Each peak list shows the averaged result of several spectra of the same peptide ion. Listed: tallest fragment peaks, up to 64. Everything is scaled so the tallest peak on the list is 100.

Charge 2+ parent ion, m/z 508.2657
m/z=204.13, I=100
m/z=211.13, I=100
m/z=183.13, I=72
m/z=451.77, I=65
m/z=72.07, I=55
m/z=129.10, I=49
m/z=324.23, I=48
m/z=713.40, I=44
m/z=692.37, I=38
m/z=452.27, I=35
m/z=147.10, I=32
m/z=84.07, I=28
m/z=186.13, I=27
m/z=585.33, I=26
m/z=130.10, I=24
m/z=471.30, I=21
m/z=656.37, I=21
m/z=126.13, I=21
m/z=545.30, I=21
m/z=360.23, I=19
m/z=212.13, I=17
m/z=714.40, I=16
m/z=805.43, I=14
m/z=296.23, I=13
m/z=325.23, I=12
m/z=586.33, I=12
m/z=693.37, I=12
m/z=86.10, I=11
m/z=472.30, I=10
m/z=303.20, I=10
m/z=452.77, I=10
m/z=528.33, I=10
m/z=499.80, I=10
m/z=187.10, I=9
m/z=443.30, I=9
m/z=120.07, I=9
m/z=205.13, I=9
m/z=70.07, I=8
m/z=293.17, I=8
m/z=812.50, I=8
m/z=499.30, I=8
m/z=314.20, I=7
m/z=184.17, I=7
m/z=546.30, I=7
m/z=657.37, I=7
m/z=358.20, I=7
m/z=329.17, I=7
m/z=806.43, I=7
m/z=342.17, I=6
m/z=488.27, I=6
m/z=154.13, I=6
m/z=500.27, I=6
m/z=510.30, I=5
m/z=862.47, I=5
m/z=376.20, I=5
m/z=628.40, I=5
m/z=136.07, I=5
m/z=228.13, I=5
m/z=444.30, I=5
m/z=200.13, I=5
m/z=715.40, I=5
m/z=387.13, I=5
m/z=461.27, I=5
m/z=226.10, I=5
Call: E(pyro)VLACSAVGGK (almost certain)
Modified residues: cyclisation to pyroglutamate on E1
Monoisotopic mass: 1014.5168 Da
Matched intensity: 59%
Order taken from the database: E1-V2, A4-S6, V8-G9
Peak annotations: 72.07 -> imm V | 84.07 -> a1 | 86.10 -> imm L/I | 129.10 -> y1-H2O | 147.10 -> y1 | 183.13 -> a2 | 186.13 -> y2-H2O | 204.13 -> y2 | 211.13 -> b2 | 296.23 -> a3 | 324.23 -> b3 | 342.17 -> y4-H2O | 360.23 -> y4 | 499.30 -> p-H2O++ | 585.33 -> b6 | 586.33 -> b6 M+1 | 628.40 -> a7 | 656.37 -> b7 | 657.37 -> b7 M+1 | 692.37 -> y8 | 693.37 -> y8 M+1 | 805.43 -> y9 | 806.43 -> y9 M+1 | 812.50 -> b9

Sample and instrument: Taxon: Rattus norvegicus. Fragmentation by CID. Fragments were measured at unit resolution, so match them within 0.5 m/z.